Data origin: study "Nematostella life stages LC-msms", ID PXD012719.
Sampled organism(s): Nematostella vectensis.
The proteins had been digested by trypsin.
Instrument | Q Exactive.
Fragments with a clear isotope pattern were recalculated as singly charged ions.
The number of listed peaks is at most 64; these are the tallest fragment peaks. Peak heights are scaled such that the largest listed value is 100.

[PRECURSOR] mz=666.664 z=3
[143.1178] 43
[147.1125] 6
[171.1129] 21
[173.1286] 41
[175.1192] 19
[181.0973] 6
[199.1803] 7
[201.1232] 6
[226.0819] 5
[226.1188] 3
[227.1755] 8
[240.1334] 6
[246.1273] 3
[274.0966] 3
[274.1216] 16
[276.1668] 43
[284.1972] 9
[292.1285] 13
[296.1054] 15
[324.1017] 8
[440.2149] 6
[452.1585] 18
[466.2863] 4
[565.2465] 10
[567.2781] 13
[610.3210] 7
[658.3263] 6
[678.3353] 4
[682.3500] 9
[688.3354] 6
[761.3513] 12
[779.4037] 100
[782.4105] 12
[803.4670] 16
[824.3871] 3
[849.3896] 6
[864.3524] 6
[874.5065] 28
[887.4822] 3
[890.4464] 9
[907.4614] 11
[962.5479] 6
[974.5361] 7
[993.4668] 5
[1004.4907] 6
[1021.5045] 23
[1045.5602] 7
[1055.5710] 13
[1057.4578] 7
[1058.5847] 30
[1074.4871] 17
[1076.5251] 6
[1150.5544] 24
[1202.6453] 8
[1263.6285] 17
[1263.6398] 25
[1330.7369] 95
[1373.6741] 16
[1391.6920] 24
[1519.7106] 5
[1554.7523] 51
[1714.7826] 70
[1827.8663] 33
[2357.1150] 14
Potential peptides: {"GIIC[+57.0215]YQLENQPSEYKR": "confident, 99%"}
Modifications: carbamidomethylation on C4
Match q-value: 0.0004
Order not fixed by the main ion series: G1-I2, S12-K15
Peak labels:
175.1192 y1
682.3500 y5
779.4037 y6
907.4614 y7
1021.5045 y8
1150.5544 y9
1263.6285 y10
1391.6920 y11
1554.7523 y12
1714.7826 y13
1827.8663 y14
171.1129 b2
284.1972 b3
1373.6741 y11-18
849.3896 y13-17^2+
1074.4871 b9-17
143.1178 a2
199.1803 int II-28
226.1188 int QP
227.1755 int II
246.1273 int IC[+57.0215]-28
274.1216 int IC[+57.0215]
292.1285 int YQ
296.1054 int C[+57.0215]Y-28
324.1017 int C[+57.0215]Y
452.1585 int C[+57.0215]YQ
565.2465 int IC[+57.0215]YQ